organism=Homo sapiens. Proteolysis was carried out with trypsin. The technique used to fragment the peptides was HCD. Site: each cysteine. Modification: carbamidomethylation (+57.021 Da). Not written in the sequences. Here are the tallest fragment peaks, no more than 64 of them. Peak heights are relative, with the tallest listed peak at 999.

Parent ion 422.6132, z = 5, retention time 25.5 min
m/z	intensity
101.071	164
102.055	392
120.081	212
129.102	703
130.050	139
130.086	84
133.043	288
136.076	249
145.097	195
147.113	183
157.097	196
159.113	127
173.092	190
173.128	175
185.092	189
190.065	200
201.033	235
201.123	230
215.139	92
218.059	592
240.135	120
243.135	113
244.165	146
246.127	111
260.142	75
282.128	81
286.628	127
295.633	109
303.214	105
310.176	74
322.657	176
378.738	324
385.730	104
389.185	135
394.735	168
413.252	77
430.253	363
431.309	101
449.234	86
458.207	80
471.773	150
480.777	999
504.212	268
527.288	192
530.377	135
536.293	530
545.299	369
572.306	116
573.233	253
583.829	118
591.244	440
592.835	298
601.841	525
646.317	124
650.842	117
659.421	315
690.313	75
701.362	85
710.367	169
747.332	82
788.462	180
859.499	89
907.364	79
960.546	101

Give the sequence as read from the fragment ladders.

The 5+ precursor ion, m/z 422.6132, has neutral mass 2108.030 Da.

y series, reading in from the C-terminus, initial value water plus a proton (19.018):
y1 147.113: +128.095 = K
y2 303.214: +156.101 = R
y3 431.309: +128.095 = K
y4 530.377: +99.068 = V
y5 659.421: +129.044 = E
y6 788.462: +129.041 = E
y7 859.499: +71.037 = A
y8 960.546: +101.047 = T
MH+ exceeds the last y ion by 1148.49, corresponding to an open gap

b series from the N-terminal end, starting value H+ (1.007):
b2 260.142: +259.135 = maybe K + M; order not shown
b3 389.185: +129.043 = E
b4 504.212: +115.027 = D
b5 591.244: +87.032 = S
b6 690.313: +99.069 = V
b7 747.332: +57.019 = G
b8 907.364: +160.032 = C(+57.02)

The complement of y 960.546 lies 242.13 from b 907.364: maybe E + L/I, or K + N; order not shown

Together the steps give (259.135 Da)EDSVGC(242.13 Da)TAEEVKRK, with each open stretch written as its mass.

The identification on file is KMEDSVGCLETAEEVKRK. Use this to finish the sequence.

- KM: calculated 259.135, observed 259.135
- LE: calculated 242.127, observed 242.13
Total: 2108.024 Da calculated, 2108.030 Da from the precursor.

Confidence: high, 99%
Interpreted peaks: y1 = 147.11; y2 = 303.21; y3 = 431.31; y4 = 530.38; y5 = 659.42; y6 = 788.46; y6++ = 394.74; y7 = 859.50; y7++ = 430.25; y8 = 960.55; y8++ = 480.78; y9++ = 545.30; y10++ = 601.84; y12++ = 710.37; b2 = 260.14; b3 = 389.19; b4 = 504.21; b5 = 591.24; b6 = 690.31; b7 = 747.33; b8 = 907.36; y1-H2O = 129.10; y1-NH3 = 130.09; y6-H2O++ = 385.73; y8-H2O++ = 471.77; y9-H2O++ = 536.29; y10-H2O++ = 592.84; y12-H2O++ = 701.36; b5-H2O = 573.23; int(TA-CO) = 145.10; int(VG) = 157.10; int(TA) = 173.09; int(GC-CO) = 190.07; int(LE-CO) = 215.14; int(GC) = 218.06; int(LE) = 243.14; immonium E = 102.06; immonium C(cam) = 133.04